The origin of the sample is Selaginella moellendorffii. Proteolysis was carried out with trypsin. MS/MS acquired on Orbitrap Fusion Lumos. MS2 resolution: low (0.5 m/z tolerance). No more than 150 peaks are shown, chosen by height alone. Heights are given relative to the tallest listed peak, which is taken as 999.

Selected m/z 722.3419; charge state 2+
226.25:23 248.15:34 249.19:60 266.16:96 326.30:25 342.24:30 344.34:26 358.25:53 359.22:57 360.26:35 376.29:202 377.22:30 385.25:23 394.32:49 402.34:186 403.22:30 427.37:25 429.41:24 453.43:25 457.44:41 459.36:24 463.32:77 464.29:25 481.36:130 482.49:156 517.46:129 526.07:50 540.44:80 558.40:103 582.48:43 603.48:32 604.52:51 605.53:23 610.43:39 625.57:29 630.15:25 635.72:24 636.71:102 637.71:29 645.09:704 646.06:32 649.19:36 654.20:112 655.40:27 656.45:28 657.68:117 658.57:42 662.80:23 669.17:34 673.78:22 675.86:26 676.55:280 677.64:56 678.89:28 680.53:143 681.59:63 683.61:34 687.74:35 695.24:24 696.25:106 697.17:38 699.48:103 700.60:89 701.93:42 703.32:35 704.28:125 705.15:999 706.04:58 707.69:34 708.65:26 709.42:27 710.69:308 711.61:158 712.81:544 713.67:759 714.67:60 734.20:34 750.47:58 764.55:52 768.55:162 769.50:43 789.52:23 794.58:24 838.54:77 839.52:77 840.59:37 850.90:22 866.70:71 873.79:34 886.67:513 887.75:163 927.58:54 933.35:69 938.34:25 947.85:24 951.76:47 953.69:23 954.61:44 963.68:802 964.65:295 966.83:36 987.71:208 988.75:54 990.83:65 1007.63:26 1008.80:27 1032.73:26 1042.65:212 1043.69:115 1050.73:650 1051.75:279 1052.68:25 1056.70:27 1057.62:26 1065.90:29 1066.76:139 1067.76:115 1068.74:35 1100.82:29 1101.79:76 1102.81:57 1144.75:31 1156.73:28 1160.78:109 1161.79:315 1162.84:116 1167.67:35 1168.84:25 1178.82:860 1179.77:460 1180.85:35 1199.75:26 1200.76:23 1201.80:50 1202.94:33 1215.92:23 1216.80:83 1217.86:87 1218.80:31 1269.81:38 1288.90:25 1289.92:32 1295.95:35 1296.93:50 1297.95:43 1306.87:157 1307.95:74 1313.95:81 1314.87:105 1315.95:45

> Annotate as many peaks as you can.
402.34: y3, 517.46: y4, 680.53: y5, 866.70: y6, 963.68: y7, 482.49: y7(2+), 1050.73: y8, 1178.82: y9, 1306.87: y10, 654.20: y10(2+), 394.32: b3, 481.36: b4, 764.55: b6, 927.58: b7, 1042.65: b8, 1156.73: b9, 1269.81: b10, 1160.78: y9-H2O, 645.09: y10-H2O(2+), 249.19: b2-NH3, 376.29: b3-H2O, 463.32: b4-H2O, 453.43: a4, 713.67: precursor-H2O(2+), 377.22: b3-H2O 13C, 403.22: y3 13C, 681.59: y5 13C, 964.65: y7 13C, 1043.69: b8 13C, 1051.75: y8 13C, 1179.77: y9 13C, 1307.95: y10 13C

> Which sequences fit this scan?
1. HQQSPWYDNLR [confident, 99%]

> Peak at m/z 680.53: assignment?
The peak at m/z 680.53 comes from y5, that is, the last 5 residues (YDNLR), charge 1+.

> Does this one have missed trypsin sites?
There are none.

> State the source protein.
Uncharacterized protein (SELMODRAFT_271673, D8SKM4), residues 72 to 82 (shared; other genes: 1).

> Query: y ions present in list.
y3, y4, y5, y6, y7, y8, y9 and y10.